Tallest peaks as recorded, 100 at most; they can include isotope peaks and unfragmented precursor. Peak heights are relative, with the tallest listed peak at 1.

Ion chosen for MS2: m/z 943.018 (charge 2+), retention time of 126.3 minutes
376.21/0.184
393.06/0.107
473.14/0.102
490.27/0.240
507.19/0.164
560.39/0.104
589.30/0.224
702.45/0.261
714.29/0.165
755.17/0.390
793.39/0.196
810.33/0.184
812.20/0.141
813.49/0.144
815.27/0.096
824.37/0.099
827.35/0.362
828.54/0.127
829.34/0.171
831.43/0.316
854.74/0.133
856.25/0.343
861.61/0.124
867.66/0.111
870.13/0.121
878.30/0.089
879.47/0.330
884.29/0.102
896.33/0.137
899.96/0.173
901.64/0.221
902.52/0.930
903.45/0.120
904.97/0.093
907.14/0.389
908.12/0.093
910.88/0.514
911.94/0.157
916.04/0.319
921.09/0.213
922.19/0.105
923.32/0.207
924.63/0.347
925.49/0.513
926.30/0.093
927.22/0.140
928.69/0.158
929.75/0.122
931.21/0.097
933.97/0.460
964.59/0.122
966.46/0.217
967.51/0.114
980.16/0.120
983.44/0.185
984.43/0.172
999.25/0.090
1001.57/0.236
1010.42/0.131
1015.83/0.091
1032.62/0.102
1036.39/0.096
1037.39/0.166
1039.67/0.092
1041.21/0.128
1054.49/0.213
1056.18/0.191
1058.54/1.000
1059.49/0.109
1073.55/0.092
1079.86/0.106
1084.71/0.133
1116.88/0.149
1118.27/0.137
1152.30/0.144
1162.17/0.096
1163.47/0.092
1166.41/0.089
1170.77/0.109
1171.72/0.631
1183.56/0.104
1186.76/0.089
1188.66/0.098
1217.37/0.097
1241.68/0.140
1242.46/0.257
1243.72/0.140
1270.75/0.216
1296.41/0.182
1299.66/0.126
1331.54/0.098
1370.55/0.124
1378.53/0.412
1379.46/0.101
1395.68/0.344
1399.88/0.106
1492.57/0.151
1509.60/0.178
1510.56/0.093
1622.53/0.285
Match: NENQEVIGVAELVNK[+229.1629]
Reliability: 0.99
Elemental formula: C78[13C]4H138N21[15N]O28
Organism: Homo sapiens
Annotation:
376.21,y1
490.27,y2
589.30,y3
702.45,y4
714.29,b6
810.33,b7-NH3
813.49,y5-H2O
827.35,b7
828.54,b7+i
831.43,y5
884.29,b8
902.52,y6
903.45,y6+i
933.97,prec-H2O^2
983.44,b9
1001.57,y7
1036.39,b10-H2O
1054.49,b10
1058.54,y8
1059.49,y8+i
1171.72,y9
1183.56,b11
1270.75,y10
1395.68,b13
1399.88,y11

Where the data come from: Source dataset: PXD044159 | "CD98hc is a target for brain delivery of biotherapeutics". The sample under study is from Homo sapiens. Proteins were subjected to digestion with trypsin. The instrument in this experiment was Orbitrap Fusion; ions were fragmented by CID. MS2 resolution: low (0.5 m/z tolerance).